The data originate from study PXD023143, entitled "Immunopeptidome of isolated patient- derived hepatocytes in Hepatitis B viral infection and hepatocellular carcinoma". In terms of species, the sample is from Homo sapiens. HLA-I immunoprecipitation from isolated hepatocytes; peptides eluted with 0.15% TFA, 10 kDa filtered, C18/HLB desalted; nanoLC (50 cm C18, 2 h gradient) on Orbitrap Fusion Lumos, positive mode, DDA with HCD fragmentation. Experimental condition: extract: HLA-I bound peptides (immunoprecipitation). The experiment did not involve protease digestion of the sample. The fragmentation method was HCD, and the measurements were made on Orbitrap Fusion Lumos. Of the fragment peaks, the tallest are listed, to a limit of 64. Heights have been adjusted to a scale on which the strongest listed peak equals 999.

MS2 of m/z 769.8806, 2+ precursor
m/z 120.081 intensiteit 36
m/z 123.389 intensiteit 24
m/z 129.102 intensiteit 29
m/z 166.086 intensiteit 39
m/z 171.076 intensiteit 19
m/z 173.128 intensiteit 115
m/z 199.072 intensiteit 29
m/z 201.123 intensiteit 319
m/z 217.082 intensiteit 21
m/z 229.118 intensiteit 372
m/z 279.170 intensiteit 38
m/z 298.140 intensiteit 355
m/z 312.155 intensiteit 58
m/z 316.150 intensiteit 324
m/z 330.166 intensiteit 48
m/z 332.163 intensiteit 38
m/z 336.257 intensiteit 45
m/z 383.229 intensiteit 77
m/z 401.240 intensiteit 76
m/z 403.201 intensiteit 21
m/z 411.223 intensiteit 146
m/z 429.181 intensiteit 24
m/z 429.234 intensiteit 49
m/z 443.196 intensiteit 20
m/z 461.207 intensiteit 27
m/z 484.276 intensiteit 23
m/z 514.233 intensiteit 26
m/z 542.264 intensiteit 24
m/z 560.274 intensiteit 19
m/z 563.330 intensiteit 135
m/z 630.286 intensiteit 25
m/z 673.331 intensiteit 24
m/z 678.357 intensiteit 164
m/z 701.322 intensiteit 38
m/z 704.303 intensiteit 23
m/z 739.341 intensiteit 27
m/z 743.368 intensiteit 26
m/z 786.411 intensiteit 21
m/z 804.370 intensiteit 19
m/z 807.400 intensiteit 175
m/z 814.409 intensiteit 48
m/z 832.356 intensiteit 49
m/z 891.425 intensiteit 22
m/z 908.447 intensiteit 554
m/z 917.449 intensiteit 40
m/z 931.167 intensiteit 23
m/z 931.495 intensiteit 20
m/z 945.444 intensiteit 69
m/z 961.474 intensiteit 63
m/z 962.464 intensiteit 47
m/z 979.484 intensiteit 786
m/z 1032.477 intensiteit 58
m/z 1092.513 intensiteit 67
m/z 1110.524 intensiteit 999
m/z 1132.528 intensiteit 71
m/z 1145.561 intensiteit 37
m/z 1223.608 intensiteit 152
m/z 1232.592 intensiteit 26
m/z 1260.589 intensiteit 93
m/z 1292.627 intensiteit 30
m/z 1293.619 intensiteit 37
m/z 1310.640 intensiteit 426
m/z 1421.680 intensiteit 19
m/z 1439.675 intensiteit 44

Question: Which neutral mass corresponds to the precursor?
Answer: 1537.747 Da. Working: subtract the proton mass 1.00728 from the m/z, then multiply by 2.

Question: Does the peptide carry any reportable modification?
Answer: No.

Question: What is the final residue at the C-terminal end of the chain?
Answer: F, phenylalanine.

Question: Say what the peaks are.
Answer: 120.081 -> imm F, 166.086 -> y1, 199.072 -> ES-H2O internal, 201.123 -> a2, 217.082 -> ES internal, 229.118 -> b2, 279.170 -> y2, 298.140 -> b3-H2O, 312.155 -> ESI-H2O internal, 316.150 -> b3, 330.166 -> ESI internal, 332.163 -> SIM internal, 401.240 -> a4, 403.201 -> SIMA internal, 411.223 -> b4-H2O, 429.234 -> b4, 461.207 -> ESIM internal, 542.264 -> b5-H2O, 560.274 -> b5, 563.330 -> y4, 678.357 -> y5, 807.400 -> y6, 891.425 -> y7-NH3, 908.447 -> y7, 961.474 -> y8-H2O, 962.464 -> y8-NH3, 979.484 -> y8, 1092.513 -> y9-H2O, 1110.524 -> y9, 1132.528 -> b10, 1223.608 -> y10, 1232.592 -> a11, 1260.589 -> b11, 1292.627 -> y11-H2O, 1293.619 -> y11-NH3, 1310.640 -> y11, 1421.680 -> y12-H2O, 1439.675 -> y12

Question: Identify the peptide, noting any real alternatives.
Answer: VESIMATEDRQLF
Est. probability: 99%
Alternative assignments: nothing close

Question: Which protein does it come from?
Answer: Carbamoyl-phosphate synthase [ammonia], mitochondrial (CPS1, P31327), residues 538 to 550.

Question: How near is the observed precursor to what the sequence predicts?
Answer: From the calculated m/z, 769.8796, an error of +1.3 ppm follows.